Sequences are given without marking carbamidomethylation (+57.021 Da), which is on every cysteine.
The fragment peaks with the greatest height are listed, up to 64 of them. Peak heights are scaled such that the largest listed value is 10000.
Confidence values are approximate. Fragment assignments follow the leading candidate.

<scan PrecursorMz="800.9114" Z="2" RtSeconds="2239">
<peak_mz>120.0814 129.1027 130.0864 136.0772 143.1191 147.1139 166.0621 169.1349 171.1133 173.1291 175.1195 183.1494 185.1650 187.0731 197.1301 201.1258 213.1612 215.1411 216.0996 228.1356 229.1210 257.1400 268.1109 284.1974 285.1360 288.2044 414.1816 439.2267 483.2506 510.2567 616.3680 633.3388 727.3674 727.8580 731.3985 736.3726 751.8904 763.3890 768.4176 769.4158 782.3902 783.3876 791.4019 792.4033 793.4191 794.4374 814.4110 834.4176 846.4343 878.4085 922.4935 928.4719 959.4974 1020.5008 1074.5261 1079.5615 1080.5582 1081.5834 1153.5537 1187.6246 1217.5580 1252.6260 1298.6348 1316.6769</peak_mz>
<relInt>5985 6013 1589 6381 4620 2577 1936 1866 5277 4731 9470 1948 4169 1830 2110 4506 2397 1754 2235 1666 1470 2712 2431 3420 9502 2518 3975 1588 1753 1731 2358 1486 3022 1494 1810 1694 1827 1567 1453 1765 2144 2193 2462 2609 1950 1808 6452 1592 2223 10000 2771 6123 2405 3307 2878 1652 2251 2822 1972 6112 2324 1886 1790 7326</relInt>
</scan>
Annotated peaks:
175.1195  y1
288.2044  y2
616.3680  y5
731.3985  y6
846.4343  y7
959.4974  y8
1074.5261  y9
1187.6246  y10
1316.6769  y11
727.3674  y12++
285.1360  b2
414.1816  b3
1298.6348  y11-H2O
257.1400  a2
792.4033  prec-NH3++
120.0814  immonium F
Possible peptides:
- FHQ[+0.9840]LDIDDLQSIR, 99%
PTMs: deamidation on Q3 | Chemical formula: C70H109N19O24 | Error: +11.8 ppm | Observed mass: 1599.808 Da

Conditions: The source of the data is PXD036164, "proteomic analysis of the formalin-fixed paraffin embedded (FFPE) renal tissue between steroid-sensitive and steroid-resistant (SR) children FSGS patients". Sample origin: Homo sapiens. Experimental condition: material: kidney biopsy, formalin-fixed paraffin-embedded; clinical group: focal segmental glomerulosclerosis (children). Digestion of the proteins employed trypsin. Spectra from Q Exactive HF, fragmentation method HCD.